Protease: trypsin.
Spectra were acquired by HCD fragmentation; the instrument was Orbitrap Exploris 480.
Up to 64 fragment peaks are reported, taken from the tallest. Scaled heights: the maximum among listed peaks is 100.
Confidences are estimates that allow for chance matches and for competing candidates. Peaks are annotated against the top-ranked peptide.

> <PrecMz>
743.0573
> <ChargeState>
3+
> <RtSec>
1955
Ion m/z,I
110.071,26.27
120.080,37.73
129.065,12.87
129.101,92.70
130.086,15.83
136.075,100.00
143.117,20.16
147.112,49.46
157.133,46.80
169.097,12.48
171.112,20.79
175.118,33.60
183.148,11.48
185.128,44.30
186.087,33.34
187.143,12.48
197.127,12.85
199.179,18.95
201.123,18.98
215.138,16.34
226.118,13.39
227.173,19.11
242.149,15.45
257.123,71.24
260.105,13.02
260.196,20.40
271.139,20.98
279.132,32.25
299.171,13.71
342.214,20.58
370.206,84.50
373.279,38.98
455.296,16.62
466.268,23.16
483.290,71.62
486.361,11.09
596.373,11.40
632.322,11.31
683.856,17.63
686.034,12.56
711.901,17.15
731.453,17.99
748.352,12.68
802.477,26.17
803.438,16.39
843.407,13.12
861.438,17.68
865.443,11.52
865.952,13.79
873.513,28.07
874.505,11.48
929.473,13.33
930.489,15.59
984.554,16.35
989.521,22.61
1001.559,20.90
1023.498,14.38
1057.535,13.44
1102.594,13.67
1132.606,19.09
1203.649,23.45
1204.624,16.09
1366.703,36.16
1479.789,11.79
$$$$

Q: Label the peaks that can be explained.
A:
147.11 → y1 +K
802.48 → y8
873.51 → y9 +A
1001.56 → y10 +Q
1132.61 → y11 +M
1203.65 → y12 +A
1366.70 → y13 +Y
683.86 → y13++
1479.79 → y14 +I
865.44 → y16++ +SY
929.47 → y17++ +Q
1057.54 → y20++ +AGQ
185.13 → b2 +IA
242.15 → b3 +G
370.21 → b4 +Q
748.35 → b7 +QSY
861.44 → b8 +I
129.10 → y1-H2O
130.09 → y1-NH3
984.55 → y10-NH3
157.13 → a2
342.21 → a4
129.07 → int. AG
186.09 → int. GQ
257.12 → int. QQ
260.11 → int. MQ
271.14 → int. QAA
136.08 → imm Y
865.95 → y16++ M+1

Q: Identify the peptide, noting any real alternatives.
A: IAGQQSYIYAMQAAAADKAKK
Certainty: confident

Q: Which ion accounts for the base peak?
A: m/z 136.075 is due to imm Y, that is, the immonium ion of tyrosine.

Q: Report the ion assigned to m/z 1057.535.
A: m/z 1057.535 is assigned as y20++, that is, the last 20 residues (AGQQSYIYAMQAAAADKAKK), charge 2+.